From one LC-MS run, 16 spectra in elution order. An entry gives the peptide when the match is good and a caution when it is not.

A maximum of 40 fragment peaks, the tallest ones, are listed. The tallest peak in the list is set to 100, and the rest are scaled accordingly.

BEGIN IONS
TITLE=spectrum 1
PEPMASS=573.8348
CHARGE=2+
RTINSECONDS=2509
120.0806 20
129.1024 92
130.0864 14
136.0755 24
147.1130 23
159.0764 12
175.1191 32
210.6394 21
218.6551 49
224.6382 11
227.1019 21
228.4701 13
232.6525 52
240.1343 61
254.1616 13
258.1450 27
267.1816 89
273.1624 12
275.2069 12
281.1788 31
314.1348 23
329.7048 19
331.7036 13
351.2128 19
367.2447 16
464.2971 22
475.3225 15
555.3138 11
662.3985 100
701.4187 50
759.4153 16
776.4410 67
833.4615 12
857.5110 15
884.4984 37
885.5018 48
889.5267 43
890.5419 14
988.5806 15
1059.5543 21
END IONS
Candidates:
  ASVLNPYVKR [0.99]
Mods: none
Error: -0.6 ppm
Protein's organism: Homo sapiens
Peptide ends: one end was not made by the enzyme
Assigned peaks: y5 662.3985 | y6 776.4410 | b3-H2O 240.1343 | y7 889.5267 | y1 175.1191 | b3 258.1450 | imm Y 136.0755 | y6-NH3 759.4153 | y5²⁺ 331.7036 | b2 159.0764

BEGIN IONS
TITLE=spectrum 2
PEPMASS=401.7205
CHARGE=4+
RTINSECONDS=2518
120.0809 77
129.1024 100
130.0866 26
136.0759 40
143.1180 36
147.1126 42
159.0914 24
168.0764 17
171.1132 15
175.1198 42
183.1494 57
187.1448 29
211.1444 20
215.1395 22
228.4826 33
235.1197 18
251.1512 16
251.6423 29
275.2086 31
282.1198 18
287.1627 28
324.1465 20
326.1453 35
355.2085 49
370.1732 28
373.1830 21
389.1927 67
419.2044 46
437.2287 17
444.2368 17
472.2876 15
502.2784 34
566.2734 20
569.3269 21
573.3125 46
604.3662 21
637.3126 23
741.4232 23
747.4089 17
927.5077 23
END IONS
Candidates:
  QGT(-h2o)TPPIWHLTDKK [0.45]
  QGTT(-h2o)PPIWHLTDKK [0.45]
The doubt is over which residue is modified.
Protein's organism: Homo sapiens
Assigned peaks for the leading candidate: y1-H2O 129.1024 | y1 147.1126 | y2 275.2086 | b4 370.1732 | y1-NH3 130.0866 | imm W 159.0914 | y7 927.5077 | y6 741.4232 | y5 604.3662 | y9²⁺ 569.3269 | int(IWH) 437.2287 | b2-H2O 168.0764

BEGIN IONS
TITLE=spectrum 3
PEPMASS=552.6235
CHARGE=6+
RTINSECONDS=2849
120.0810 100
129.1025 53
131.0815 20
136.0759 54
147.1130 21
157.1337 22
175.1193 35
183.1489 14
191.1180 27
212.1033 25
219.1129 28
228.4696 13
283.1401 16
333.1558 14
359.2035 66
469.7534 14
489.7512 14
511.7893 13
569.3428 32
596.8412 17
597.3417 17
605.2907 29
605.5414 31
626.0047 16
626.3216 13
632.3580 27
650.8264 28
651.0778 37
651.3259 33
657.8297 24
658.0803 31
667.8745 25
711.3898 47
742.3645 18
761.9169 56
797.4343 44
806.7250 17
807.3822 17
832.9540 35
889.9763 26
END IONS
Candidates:
  QRQAILGEHPSSFRHDGYGSHGPLLPLPSR at M+1 [0.60]
Assigned peaks: imm F 120.0810 | y3 359.2035 | imm Y 136.0759 | y1 175.1193 | y5 569.3428 | b5 597.3417 | b22³⁺ 806.7250

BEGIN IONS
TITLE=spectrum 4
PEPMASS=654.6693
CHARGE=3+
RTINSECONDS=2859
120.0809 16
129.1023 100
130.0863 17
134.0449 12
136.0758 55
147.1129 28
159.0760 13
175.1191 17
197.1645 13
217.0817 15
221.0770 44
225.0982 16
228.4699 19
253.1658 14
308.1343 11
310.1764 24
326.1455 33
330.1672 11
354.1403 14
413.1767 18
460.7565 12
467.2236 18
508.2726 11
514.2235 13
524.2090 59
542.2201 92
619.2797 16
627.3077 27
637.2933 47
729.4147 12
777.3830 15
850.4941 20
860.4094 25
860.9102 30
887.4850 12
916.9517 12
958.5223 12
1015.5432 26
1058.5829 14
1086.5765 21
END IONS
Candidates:
  KIYQDAYRAEWQVYK at M+1 [0.90]
Mods: none
Protein's organism: Homo sapiens
Assigned peaks: y1-H2O 129.1023 | imm Y 136.0758 | y13²⁺ iso1 860.9102 | y1 147.1129 | y13²⁺ 860.4094 | y2 310.1764 | y1-NH3 130.0863 | y14²⁺ 916.9517

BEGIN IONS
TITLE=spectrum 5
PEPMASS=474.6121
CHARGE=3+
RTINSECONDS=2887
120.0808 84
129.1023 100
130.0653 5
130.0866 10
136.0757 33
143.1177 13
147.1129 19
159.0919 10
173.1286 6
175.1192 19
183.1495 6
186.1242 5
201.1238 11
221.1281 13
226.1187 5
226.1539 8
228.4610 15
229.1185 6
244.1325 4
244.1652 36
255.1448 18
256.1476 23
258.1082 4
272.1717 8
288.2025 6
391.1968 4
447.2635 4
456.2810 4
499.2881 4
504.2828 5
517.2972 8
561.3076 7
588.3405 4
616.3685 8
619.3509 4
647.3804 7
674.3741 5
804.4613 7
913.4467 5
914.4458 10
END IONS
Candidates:
  FKDLIGKEFVPK at M+1 [0.99]
Mods: none
Protein's organism: Homo sapiens
Assigned peaks: y1-H2O 129.1023 | imm F 120.0808 | y2 244.1652 | y1 147.1129 | y1-NH3 130.0866 | y2-H2O 226.1539 | y7 804.4613 | b4 504.2828 | b4-NH3²⁺ 244.1325 | y5 619.3509 | b3 391.1968

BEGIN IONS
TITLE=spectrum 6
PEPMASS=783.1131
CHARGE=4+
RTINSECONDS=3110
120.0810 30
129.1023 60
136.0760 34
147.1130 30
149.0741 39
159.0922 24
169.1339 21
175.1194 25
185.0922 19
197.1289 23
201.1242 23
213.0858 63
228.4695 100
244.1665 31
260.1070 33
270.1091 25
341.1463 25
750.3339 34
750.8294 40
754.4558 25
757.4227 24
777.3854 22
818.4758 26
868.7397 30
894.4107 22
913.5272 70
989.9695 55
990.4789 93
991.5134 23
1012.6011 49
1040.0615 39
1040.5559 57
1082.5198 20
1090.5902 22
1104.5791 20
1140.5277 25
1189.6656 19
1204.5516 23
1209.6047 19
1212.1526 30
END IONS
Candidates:
  AGPDPSPVEDGQPDISRPFGSQPWHSCHK at M+1 [0.90]
Mods: none
Protein's organism: Homo sapiens
Assigned peaks: y17²⁺ iso1 990.4789 | y1-H2O 129.1023 | y17²⁺ 989.9695 | y23³⁺ 868.7397 | imm F 120.0810 | y1 147.1130 | b4 341.1463 | imm W 159.0922 | y21²⁺ 1204.5516 | y7 894.4107 | y19²⁺ 1082.5198

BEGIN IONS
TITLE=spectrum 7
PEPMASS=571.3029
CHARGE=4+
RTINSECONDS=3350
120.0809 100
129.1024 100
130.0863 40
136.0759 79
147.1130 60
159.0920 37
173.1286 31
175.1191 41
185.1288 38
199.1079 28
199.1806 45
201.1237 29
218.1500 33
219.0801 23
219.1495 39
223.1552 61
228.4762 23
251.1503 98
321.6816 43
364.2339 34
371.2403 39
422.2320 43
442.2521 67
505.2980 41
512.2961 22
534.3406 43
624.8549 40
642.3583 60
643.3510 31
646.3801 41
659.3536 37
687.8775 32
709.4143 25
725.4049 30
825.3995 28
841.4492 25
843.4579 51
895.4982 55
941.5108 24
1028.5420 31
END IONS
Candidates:
  HLLIGVSSDRGLC(triox)GAIHSSIAK [0.40]
Assigned peaks: y1-H2O 129.1024 | b2 251.1503 | y9²⁺ 442.2521 | a2 223.1552 | y1 147.1130 | y6 642.3583 | b5 534.3406 | y6²⁺ 321.6816 | y5 505.2980 | y1-NH3 130.0863 | b12²⁺ 624.8549 | b3 364.2339 | y2 218.1500 | y2-NH3 201.1237 | y16²⁺ 825.3995

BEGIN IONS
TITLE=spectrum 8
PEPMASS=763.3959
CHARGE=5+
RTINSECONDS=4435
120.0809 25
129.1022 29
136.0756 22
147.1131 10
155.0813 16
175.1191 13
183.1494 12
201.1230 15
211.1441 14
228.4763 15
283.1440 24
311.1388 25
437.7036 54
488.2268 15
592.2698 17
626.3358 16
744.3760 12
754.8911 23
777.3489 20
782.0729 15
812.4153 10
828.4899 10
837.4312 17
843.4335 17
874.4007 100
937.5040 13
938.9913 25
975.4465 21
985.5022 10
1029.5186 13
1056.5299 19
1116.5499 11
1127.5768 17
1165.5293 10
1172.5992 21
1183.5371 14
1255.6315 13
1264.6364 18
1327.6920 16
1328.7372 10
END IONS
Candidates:
  LSHDNMEEKVPWVCPRPLVLPSPLVTPGSNSQER at M+1 [0.90]
Mods: none
Protein's organism: Homo sapiens
Assigned peaks: y8 874.4007 | y8²⁺ 437.7036 | y9 975.4465 | b20²⁺ 1172.5992 | y7 777.3489 | b22²⁺ 1264.6364 | b22³⁺ 843.4335 | b31³⁺ 1127.5768 | b10²⁺ 592.2698 | int(PG) 155.0813 | b2 201.1230 | b20³⁺ 782.0729 | y9²⁺ 488.2268 | b10 1183.5371 | int(PL) 211.1441 | b22-H2O²⁺ 1255.6315 | y1 175.1191 | y18-NH3²⁺ 937.5040 | int(PL-CO) 183.1494 | b19³⁺ 744.3760 | b10-H2O 1165.5293

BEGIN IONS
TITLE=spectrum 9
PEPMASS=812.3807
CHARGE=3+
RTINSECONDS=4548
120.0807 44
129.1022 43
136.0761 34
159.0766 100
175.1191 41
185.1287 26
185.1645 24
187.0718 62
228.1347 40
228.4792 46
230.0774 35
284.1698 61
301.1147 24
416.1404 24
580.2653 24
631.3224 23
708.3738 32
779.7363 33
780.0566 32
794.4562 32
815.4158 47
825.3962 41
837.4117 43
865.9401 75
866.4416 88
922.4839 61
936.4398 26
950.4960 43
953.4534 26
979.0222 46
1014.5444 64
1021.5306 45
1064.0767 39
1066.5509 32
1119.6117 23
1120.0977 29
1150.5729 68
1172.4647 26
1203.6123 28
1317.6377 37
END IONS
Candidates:
  NRTSFT(ph)QEQIEALEKEFER [0.45]
  NRTS(ph)FTQEQIEALEKEFER [0.40]
  NRT(ph)SFTQEQIEALEKEFER [0.10]
The doubt is over which residue is modified.
Protein's organism: Homo sapiens
Assigned peaks for the leading candidate: y14-H3PO4²⁺ 866.4416 | y9 1150.5729 | y8 1021.5306 | imm F 120.0807 | y7 950.4960 | y6 837.4117 | y1 175.1191 | y5 708.3738 | b9 1172.4647 | y4 580.2653

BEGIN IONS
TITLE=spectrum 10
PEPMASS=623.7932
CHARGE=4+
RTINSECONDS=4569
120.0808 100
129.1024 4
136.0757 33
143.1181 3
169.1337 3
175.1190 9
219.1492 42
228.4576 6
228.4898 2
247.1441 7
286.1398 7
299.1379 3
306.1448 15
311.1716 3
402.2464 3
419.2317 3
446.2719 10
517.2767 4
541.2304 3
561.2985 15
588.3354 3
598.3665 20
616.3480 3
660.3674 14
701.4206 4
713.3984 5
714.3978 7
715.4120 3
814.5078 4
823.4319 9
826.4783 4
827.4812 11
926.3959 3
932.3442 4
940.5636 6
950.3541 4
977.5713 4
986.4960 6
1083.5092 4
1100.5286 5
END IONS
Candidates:
  FVDGLMIHSGDPVNYYVDTAVR and an aluminium ion in place of three protons (+23.958 Da), position not fixed by the fragments [0.40]
Assigned peaks: imm F 120.0808 | a2 219.1492 | imm Y 136.0757 | y5 561.2985 | y6 660.3674 | y4 446.2719 | y1 175.1190 | y7 823.4319 | b2 247.1441 | y8 986.4960 | y9 1100.5286 | y9-NH3 1083.5092 | int(PVN) 311.1716 | int(YYVD) 541.2304

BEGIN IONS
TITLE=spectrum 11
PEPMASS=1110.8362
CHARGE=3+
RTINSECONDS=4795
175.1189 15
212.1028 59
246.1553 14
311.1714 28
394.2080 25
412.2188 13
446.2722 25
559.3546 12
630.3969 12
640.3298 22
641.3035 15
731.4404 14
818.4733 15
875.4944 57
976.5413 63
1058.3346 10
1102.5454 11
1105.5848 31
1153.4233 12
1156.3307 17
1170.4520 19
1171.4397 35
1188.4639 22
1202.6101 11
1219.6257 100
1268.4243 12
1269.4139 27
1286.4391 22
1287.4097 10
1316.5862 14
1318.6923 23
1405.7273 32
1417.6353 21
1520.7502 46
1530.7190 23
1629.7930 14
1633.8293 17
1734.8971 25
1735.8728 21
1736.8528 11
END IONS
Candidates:
  QSKS(ph)DSDDDDLPNVTLDSVNETGSTALSIAR [0.35]
  QS(ph)KSDSDDDDLPNVTLDSVNETGSTALSIAR [0.30]
  QSKSDS(ph)DDDDLPNVTLDSVNETGSTALSIAR [0.30]
The doubt is over which residue is modified.
Protein's organism: Homo sapiens
Assigned peaks for the leading candidate: y12 1219.6257 | y10 976.5413 | int(PN) 212.1028 | y9 875.4944 | y15 1520.7502 | y14 1405.7273 | y11 1105.5848 | int(PNV) 311.1714 | b11-NH3 1269.4139 | y17 1734.8971 | y4 446.2722 | y13 1318.6923 | int(PNVTLD) 640.3298 | b11-H3PO4 1188.4639 | b11 1286.4391 | y16 1633.8293 | b10-NH3 1156.3307 | y1 175.1189 | y8 818.4733 | y2 246.1553 | y7 731.4404 | int(PNVT) 412.2188 | b11-H2O 1268.4243 | y6 630.3969 | y5 559.3546 | y12-NH3 1202.6101 | b9 1058.3346

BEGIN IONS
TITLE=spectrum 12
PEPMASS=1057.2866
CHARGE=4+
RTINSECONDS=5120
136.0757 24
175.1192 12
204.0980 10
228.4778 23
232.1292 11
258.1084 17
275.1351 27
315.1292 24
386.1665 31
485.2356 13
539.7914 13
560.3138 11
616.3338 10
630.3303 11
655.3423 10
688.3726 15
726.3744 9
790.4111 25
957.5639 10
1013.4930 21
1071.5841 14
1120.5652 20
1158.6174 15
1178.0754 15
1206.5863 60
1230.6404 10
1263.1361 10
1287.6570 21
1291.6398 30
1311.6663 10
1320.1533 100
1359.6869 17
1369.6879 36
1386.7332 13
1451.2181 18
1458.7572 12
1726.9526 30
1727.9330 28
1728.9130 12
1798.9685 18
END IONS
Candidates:
  LDPPEDKTITTLYVGGLGDTITETDLRNHFYQFGEIR at M+1 [0.90]
Mods: none
Protein's organism: Homo sapiens
Assigned peaks: y23²⁺ 1320.1533 | y20²⁺ 1206.5863 | y24²⁺ 1369.6879 | y22²⁺ 1291.6398 | y12²⁺ 790.4111 | imm Y 136.0757 | y16²⁺ 1013.4930 | y18²⁺ 1120.5652 | y25²⁺ 1451.2181 | y19²⁺ 1178.0754 | y1 175.1192 | y21²⁺ 1263.1361

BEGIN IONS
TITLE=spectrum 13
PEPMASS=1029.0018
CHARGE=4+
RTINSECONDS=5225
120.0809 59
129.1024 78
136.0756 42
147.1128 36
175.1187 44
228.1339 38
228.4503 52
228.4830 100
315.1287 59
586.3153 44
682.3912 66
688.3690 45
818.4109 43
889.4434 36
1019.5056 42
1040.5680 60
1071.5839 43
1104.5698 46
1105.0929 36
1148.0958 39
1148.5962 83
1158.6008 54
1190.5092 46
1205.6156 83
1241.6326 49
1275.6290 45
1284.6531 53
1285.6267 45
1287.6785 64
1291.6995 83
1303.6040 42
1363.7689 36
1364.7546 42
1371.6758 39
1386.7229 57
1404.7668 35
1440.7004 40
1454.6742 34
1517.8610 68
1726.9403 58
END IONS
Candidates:
  LESKPSN(deam)GDSSSINQSADSGGTDNFVLISQLKEEVMSLK [0.75]
Assigned peaks: y22²⁺ 1205.6156 | y11 1291.6995 | y21²⁺ iso1 1148.5962 | y1-H2O 129.1024 | y13 1517.8610 | imm F 120.0809 | y24²⁺ 1284.6531 | b12 1190.5092 | y20²⁺ 1104.5698 | y24-H2O²⁺ 1275.6290 | y6-H2O 688.3690 | y7-NH3 818.4109 | b13 1303.6040 | y21²⁺ 1148.0958 | y1 147.1128 | y12 1404.7668

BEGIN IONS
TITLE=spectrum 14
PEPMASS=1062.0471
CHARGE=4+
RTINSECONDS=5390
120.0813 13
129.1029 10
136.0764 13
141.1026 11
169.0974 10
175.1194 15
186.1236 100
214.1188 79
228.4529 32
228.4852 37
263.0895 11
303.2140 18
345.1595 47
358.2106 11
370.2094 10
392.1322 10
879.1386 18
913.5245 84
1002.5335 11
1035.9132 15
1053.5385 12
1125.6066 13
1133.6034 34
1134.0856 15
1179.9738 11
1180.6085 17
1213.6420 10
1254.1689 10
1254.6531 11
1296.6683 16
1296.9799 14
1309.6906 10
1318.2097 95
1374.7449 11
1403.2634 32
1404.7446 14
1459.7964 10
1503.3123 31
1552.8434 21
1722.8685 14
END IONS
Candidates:
  NVMMETYGNVVSLGLPGSKPDIISQLERGEDPWVLDRK at M+2 [0.90]
Mods: none
Protein's organism: Homo sapiens
Assigned peaks: a2 186.1236 | y23²⁺ 1318.2097 | y7 913.5245 | b2 214.1188 | b3 345.1595 | y19²⁺ 1133.6034 | y25²⁺ 1403.2634 | y27²⁺ 1503.3123 | y28²⁺ 1552.8434 | y23³⁺ 879.1386 | y2 303.2140 | y14-H2O 1722.8685 | imm Y 136.0764 | y31³⁺ 1125.6066 | y27³⁺ 1002.5335 | int(MM) 263.0895 | y24²⁺ 1374.7449 | y32³⁺ 1179.9738 | y1-H2O 129.1029 | y26²⁺ 1459.7964 | y23-NH3²⁺ 1309.6906 | int(MME) 392.1322 | int(GNVV) 370.2094 | y33³⁺ 1213.6420

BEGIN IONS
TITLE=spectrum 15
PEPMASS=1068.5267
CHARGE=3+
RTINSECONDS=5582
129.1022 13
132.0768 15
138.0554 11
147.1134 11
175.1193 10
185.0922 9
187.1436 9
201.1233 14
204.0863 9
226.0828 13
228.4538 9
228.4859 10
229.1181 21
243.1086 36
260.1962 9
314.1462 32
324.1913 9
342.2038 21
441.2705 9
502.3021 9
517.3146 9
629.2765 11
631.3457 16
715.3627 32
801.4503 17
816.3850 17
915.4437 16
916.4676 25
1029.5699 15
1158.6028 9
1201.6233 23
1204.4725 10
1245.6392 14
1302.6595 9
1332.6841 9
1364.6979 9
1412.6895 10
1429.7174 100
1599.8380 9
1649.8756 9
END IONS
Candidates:
  EVLVEDM(ox)VSQEEAQGLPSSELDAVENQLK at M+1 [0.85]
Mods: oxidation on M7
Protein's organism: Homo sapiens
Assigned peaks: y13 1429.7174 | int(NQ) 243.1086 | y13²⁺ 715.3627 | y8 916.4676 | b3 342.2038 | b2 229.1181 | y7 801.4503 | y5 631.3457 | y9 1029.5699 | a2 201.1233 | y11 1245.6392 | y1-H2O 129.1022 | y1 147.1134 | int(PSSELD) 629.2765 | y13-NH3 1412.6895 | y15 1599.8380 | y2 260.1962 | y12 1332.6841 | y4 502.3021 | int(PS) 185.0922 | y10 1158.6028 | b3-H2O 324.1913 | b4 441.2705

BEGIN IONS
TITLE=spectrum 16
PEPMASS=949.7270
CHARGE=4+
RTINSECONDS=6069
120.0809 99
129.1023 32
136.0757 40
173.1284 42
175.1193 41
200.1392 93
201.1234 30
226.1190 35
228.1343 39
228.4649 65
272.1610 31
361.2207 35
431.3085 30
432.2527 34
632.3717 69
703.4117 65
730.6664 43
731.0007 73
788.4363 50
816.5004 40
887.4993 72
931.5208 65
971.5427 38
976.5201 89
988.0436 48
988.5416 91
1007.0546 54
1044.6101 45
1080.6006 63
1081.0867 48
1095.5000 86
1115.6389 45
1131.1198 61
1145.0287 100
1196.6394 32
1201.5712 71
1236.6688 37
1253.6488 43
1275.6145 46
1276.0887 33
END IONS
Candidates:
  SQERGEAAAFDLRQESGNNEVIFMALDLASLASVR at M+1 [0.90]
Mods: none
Protein's organism: Homo sapiens
Assigned peaks: b21²⁺ 1145.0287 | imm F 120.0809 | b20²⁺ 1095.5000 | b20³⁺ iso1 731.0007 | b22²⁺ 1201.5712 | y6 632.3717 | y7 703.4117 | y9 931.5208 | b12 1275.6145 | y11 1115.6389 | y10 1044.6101 | b20³⁺ 730.6664 | int(SL-CO) 173.1284 | y1 175.1193 | y8 816.5004 | y3 361.2207 | y4 432.2527 | int(LAS) 272.1610 | int(SL) 201.1234

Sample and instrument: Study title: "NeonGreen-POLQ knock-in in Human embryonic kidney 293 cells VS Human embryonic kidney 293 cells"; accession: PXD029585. The sample is from Homo sapiens. Conditions of this sample: strain: HEK-293T; material: nuclear extract; extract: mNeonGreen-Trap immunoprecipitation. The digest was prepared with trypsin. Spectra were acquired by HCD fragmentation; the instrument was Orbitrap Exploris 480.